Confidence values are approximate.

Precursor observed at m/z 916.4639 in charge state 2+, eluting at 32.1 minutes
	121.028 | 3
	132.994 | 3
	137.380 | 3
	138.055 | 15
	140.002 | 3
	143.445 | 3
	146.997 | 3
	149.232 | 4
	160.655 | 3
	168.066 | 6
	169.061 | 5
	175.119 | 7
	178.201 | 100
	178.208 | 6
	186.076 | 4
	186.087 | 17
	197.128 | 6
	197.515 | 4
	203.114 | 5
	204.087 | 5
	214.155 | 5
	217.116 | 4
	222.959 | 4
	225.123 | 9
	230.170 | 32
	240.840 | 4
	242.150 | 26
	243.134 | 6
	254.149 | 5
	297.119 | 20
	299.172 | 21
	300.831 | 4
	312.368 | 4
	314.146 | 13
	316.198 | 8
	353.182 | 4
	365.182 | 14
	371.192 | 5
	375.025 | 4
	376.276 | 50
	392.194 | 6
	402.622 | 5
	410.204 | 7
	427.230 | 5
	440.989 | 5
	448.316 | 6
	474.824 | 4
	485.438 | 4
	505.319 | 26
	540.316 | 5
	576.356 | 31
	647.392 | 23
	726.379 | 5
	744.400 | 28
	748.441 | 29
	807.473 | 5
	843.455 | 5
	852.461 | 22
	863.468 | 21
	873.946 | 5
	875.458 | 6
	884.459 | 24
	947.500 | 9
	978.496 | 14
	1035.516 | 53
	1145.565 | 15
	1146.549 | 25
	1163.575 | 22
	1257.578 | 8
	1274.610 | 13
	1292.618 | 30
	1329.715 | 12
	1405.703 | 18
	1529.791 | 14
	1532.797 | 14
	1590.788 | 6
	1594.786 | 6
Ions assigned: y1 +K[+229.1629] 376.28, y2 +E 505.32, y3 +A 576.36, y4 +A 647.39, y5 +T 748.44, y6 +D 863.47, y7 +D 978.50, y8 +G 1035.52, y9 +Q 1163.58, y10 +E 1292.62, y11 +L 1405.70, y13 +GQ 1590.79, b2 +LQ 242.15, b3 +G 299.17, b4 +Q 427.23, b5 +L 540.32, y9-H2O 1145.57, y9-NH3 1146.55, y10-H2O 1274.61, b2-NH3 225.12, b4-NH3 410.20, a2 214.16, int(QG) 186.09, int(LE) 243.13, int(QGQ) 314.15, int(QLE-H2O) 353.18, int(QLE) 371.19, whole tag 230.17
Putative peptide: LQGQLEQGDDTAAEK[+229.1629] (prob. 0.99)
Molecular formula: C73[13C]4H127N20[15N]O30 | Mass error: -1.6 ppm | Matched intensity: 54% | Bond coverage: 13 of 14 | Protein: ATP-binding cassette sub-family F member 1 (Abcf1, Q6P542) | Location: 389-403 | Order not fixed by the main ion series: L1-Q2

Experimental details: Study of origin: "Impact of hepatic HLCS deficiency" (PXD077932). Sample origin: Mus musculus. Experimental condition: run type: fraction series; material: liver; genotype: Hlcs floxed; time: 24 h fasted; tmt mix: eGFP-injected control and iCre-injected Hlcs liver knockout; fraction: 16. Digest: trypsin. Spectra were recorded on Orbitrap Fusion Lumos using HCD fragmentation.